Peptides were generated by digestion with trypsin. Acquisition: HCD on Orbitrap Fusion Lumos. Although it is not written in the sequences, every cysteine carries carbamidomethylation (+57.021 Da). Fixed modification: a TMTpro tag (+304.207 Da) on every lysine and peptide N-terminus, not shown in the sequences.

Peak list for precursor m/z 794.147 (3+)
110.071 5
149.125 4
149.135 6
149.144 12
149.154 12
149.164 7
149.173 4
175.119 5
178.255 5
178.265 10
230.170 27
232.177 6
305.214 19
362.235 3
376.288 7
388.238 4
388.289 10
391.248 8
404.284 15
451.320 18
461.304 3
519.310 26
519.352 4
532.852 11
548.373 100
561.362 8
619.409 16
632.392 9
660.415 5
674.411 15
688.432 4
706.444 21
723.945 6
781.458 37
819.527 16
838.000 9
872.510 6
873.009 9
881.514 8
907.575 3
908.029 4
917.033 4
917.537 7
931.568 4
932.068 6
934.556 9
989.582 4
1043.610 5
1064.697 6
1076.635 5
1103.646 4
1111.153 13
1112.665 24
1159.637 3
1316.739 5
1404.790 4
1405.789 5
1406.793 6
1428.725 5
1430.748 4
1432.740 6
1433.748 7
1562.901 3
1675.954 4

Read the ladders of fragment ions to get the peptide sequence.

Converting the precursor at m/z 794.147 (3+) to neutral mass gives 2379.419 Da.

The y series goes from the C-terminus, and its starting value is water plus a proton (19.018):
y1 451.320: +432.302 = K(+304.21)
y2 548.373: +97.053 = P
y3 619.409: +71.036 = A
y4 706.444: +87.035 = S
y5 819.527: +113.083 = L/I
y6 934.556: +115.029 = D
y ion 1316.739: +382.183 = a gap, left open
Taking the last y ion from MH+ leaves 1063.69 = a gap, left open

Reading the b ions from the N-terminus, with a proton (1.007) as the start:
b1 404.284: +403.277 = V with the terminal +304.21
b2 519.310: +115.026 = D
b3 632.392: +113.082 = L/I
b4 1064.697: +432.305 = K(+304.21)

So far the sequence reads VDLK[382.183 Da]DLSAPK, with masses in place of the unread parts. Each L may be isoleucine.

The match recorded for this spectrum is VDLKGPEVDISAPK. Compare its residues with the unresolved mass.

The gap of 382.183 is GPEV, calculated 382.185.
Total: 2379.419 Da calculated, 2379.419 Da from the precursor.

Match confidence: 0.99
Annotation:
y1	451.320
y2	548.373
y3	619.409
y4	706.444
y5	819.527
y6	934.556
y10	1316.739
y12++	931.568
b1	404.284
b2	519.310
b3	632.392
b4	1064.697
b4++	532.852
b5++	561.362
b7++	674.411
b8++	723.945
b9++	781.458
b10++	838.000
b11++	881.514
b12++	917.033
y4-H2O	688.432
b11-H2O++	872.510
b11-NH3++	873.009
b12-H2O++	908.029
a1	376.288
whole tag	305.214
b12++ 13C	917.537
y12++ 13C	932.068